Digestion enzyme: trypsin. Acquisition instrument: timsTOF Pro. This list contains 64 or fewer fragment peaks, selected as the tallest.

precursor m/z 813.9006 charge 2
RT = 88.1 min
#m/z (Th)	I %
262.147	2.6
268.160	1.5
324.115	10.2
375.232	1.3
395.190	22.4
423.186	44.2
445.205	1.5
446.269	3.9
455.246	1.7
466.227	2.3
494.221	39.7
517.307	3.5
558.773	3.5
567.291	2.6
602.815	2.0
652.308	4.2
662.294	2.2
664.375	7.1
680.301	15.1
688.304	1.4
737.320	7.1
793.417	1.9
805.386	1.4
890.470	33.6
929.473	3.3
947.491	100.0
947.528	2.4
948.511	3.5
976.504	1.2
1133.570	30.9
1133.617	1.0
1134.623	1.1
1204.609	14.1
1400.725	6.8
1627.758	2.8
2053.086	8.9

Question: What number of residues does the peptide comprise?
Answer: 15 residues long.

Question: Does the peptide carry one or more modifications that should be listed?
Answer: Yes, it has cyclisation to pyroglutamate on the N-terminus.

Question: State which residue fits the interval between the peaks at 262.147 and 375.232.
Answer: gap=113.085; residue=leucine or isoleucine (L/I); residue mass=113.084

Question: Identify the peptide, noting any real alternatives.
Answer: {"(-17.03)-QDPVAWGPEFAAISR": 0.99}

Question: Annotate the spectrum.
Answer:
y2 262.147
b3 324.115
y3 375.232
a4 395.190
b4 423.186
int(PEFA) 445.205
y4 446.269
a5 466.227
b5 494.221
y5 517.307
y10-NH3 2+ 558.773
y10 2+ 567.291
a6 652.308
b6-H2O 662.294
y6 664.375
b6 680.301
b7 737.320
y7 793.417
precursor-NH3 2+ 805.386
y8 890.470
y9-H2O 929.473
y9 947.491
y10 1133.570
y11 1204.609
y13 1400.725

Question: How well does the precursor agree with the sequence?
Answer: Calculated m/z: 813.8992; error: +1.7 ppm.

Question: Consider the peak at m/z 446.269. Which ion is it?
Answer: For m/z 446.269, the assignment is y4: the last 4 residues (AISR), charge 1+.